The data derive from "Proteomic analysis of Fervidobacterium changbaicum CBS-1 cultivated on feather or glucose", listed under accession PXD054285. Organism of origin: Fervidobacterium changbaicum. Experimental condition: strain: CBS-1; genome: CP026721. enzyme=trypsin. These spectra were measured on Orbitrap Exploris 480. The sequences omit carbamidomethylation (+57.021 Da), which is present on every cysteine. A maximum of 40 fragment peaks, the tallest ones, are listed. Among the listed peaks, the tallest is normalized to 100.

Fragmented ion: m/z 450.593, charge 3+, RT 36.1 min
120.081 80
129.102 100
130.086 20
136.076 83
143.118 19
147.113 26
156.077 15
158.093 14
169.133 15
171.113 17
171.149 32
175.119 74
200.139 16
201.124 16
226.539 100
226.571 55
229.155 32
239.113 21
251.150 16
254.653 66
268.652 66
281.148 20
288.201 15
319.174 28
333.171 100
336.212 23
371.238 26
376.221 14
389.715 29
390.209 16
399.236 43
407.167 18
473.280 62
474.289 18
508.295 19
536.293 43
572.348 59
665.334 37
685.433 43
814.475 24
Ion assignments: 158.093 y1-NH3, 175.119 y1, 251.150 int(LH), 268.652 b4++, 288.201 y2, 333.171 b5++, 371.238 a3, 389.715 b6++, 399.236 b3, 473.280 y4, 508.295 a4, 536.293 b4, 572.348 y5, 665.334 b5, 685.433 y6, 814.475 y7
Peptide call: RELHELVNAIR
P(correct): 99%
Modified residues: none | Formula: C58H100N20O17 | Calculated mass: 1348.7575 Da | Matched intensity: 44% | Cleavages seen: 7 of 10 | From protein: YitT family protein (CBS1_09680, A0ABX5QU90) | Species: Fervidobacterium changbaicum